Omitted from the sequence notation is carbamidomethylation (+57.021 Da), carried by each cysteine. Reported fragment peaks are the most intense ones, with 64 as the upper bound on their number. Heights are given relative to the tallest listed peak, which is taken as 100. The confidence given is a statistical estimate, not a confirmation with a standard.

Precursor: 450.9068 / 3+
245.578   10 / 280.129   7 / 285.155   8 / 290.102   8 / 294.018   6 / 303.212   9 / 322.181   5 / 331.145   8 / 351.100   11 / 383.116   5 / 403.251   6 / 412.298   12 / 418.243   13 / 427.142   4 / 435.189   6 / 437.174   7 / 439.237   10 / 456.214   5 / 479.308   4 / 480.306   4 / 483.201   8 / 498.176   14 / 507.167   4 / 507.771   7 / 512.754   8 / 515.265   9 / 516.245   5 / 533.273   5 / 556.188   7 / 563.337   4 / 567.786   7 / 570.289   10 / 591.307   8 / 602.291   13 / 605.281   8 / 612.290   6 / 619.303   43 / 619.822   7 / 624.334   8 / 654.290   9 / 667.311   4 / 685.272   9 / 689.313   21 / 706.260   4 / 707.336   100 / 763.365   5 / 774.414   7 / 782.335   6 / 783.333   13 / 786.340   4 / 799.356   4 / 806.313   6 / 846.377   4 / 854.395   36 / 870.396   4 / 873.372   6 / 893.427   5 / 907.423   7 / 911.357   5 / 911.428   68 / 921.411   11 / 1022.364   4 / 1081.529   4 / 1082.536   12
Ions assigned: 303.21 y2 +RK, 418.24 y3 +D, 533.27 y4 +D, 707.34 y6 +SS, 854.40 y7 +F, 911.43 y8 +G, 456.21 y8²⁺, 512.75 y9²⁺ +I, 1081.53 y10 +G, 619.30 y12²⁺ +GV, 515.27 y4-H2O, 516.25 y4-NH3, 602.29 y5-H2O, 689.31 y6-H2O, 893.43 y8-H2O
Peptide: LGVGIGFSSDDRK
ID confidence: 0.99
Not ruled out: -
Modified residues: none; Molecular formula: C58H95N17O20; Calculated monoisotopic mass: 1349.6939 Da; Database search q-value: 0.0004; Order taken from the database: G2-V3, R12-K13

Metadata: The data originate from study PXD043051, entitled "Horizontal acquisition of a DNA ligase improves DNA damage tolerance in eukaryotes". Taxonomy: Adineta vaga. Recorded for this sample: material: whole animal soluble protein extract. The protease here was trypsin. Measurements were performed with timsTOF Pro as the instrument.